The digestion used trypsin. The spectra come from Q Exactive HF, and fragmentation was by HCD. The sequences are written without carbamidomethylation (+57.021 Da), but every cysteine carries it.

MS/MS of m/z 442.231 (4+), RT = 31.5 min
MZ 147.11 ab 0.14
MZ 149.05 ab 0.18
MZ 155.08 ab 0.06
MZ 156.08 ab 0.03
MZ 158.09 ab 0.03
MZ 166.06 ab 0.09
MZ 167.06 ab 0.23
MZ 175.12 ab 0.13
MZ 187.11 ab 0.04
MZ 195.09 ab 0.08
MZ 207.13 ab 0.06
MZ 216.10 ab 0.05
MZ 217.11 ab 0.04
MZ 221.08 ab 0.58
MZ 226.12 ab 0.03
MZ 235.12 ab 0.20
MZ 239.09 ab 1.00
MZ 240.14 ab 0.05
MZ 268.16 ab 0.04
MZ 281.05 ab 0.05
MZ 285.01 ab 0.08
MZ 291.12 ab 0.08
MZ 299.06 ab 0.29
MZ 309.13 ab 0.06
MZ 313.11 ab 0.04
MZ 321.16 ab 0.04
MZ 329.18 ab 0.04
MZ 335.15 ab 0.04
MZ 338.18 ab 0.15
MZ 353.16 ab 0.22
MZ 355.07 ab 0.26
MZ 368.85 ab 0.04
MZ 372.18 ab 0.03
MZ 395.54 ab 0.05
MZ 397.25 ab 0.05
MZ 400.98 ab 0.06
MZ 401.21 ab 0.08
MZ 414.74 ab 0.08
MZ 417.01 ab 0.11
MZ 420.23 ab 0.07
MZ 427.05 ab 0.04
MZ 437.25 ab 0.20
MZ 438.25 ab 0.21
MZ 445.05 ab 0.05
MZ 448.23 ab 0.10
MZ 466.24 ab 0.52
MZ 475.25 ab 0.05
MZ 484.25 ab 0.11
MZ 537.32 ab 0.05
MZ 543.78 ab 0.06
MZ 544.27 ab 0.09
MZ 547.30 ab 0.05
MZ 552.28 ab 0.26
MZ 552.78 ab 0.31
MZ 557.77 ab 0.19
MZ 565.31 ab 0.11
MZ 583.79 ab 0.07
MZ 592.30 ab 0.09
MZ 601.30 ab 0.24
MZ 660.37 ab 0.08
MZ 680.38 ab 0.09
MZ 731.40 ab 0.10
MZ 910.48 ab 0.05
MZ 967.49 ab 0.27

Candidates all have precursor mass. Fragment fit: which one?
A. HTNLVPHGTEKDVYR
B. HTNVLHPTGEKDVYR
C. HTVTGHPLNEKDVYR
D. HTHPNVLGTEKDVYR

Answer A: HTNLVPHGTEKDVYR.

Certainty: very strong, 99%
Labelled peaks: y1 (175.12), y2 (338.18), y3 (437.25), y4 (552.28), y5 (680.38), y7 (910.48), y8 (967.49), y8²⁺ (484.25), y9²⁺ (552.78), y9³⁺ (368.85), y10²⁺ (601.30), y10³⁺ (401.21), b3 (353.16), b4 (466.24), b5 (565.31), b10²⁺ (543.78), y1-NH3 (158.09), y2-NH3 (321.16), y8-H2O²⁺ (475.25), y10-H2O²⁺ (592.30), b3-H2O (335.15), b4-H2O (448.23), b5-H2O (547.30), a4 (438.25), internal TNL (329.18)